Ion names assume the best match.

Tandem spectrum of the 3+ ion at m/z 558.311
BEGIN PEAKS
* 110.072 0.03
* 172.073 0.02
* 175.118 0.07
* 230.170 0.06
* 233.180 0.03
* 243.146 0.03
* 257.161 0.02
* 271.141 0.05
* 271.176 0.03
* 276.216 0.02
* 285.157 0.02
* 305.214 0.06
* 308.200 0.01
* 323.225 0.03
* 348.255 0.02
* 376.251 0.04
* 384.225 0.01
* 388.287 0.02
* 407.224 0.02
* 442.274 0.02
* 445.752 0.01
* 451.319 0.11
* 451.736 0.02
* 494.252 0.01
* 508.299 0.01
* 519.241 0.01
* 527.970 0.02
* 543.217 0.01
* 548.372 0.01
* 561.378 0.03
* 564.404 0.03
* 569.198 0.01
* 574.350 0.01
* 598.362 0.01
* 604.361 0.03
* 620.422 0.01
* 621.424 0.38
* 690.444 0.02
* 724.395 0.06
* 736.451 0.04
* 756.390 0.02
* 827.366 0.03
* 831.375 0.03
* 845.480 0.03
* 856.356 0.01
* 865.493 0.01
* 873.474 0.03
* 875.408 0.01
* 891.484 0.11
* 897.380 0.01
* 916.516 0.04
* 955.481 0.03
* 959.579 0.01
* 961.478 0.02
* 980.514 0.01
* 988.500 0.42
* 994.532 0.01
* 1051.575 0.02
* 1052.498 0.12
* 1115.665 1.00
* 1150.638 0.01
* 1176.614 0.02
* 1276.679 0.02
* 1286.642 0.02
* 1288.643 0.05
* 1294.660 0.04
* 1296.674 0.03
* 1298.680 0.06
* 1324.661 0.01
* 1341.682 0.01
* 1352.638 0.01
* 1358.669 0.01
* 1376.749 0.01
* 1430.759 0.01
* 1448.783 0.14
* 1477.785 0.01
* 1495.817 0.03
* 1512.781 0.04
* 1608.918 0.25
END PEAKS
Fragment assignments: b6-CH4SO 988.500; y3 621.424; b6 1052.498; y1 451.319; cleaved tag 305.214; b1 376.251; y4 736.451; b5-CH4SO 873.474; y2 564.404; a1 348.255; y5 865.493; y6 994.532; y7 1150.638
Putative peptide: (tmtpro)-AM(ox)REEN(deam)GLK(tmtpro) (99%)
PTMs: a TMTpro tag on the N-terminus, oxidation on M2, deamidation on N6 and a TMTpro tag on K9; Chemical formula: C58[13C]14H123N15[15N]4O23S; Monoisotopic mass: 1671.9111 Da; Bond coverage: 8 of 8; Precursor neutral mass: 1671.911 Da

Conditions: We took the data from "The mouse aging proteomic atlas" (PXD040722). Origin (species): Mus musculus. Sample conditions: strain: C57BL/6J; genotype: wild type; mixed in run: ages 6, 15, 24 and 30 months. Digest: trypsin. The instrument was Orbitrap Fusion Lumos.